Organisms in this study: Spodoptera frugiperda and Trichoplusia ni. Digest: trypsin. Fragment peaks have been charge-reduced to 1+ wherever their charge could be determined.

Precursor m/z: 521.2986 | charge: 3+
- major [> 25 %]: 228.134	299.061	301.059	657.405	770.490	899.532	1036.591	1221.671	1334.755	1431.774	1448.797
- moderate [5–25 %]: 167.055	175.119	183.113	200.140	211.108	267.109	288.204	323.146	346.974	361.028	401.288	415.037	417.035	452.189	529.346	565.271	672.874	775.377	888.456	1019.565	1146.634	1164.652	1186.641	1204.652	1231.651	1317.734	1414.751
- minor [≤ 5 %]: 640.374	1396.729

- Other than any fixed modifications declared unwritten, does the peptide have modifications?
  No, none.

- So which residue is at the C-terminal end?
  Arginine (R)

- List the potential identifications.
  LNIGQHELQQILR
Estimated probability: 0.99
Other contenders: none

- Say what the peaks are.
  175.119 y1
200.140 a2
211.108 b2-NH3
228.134 b2
267.109 internal-HE
288.204 y2
323.146 internal-GQH
401.288 y3
452.189 internal-GQHE
529.346 y4
640.374 y5-NH3
657.405 y5
770.490 y6
775.377 b7-NH3
888.456 b8-NH3
899.532 y7
1019.565 y8-NH3
1036.591 y8
1146.634 y9-H2O
1164.652 y9
1204.652 y10-NH3
1221.671 y10
1317.734 y11-NH3
1334.755 y11
1431.774 y12-NH3
1448.797 y12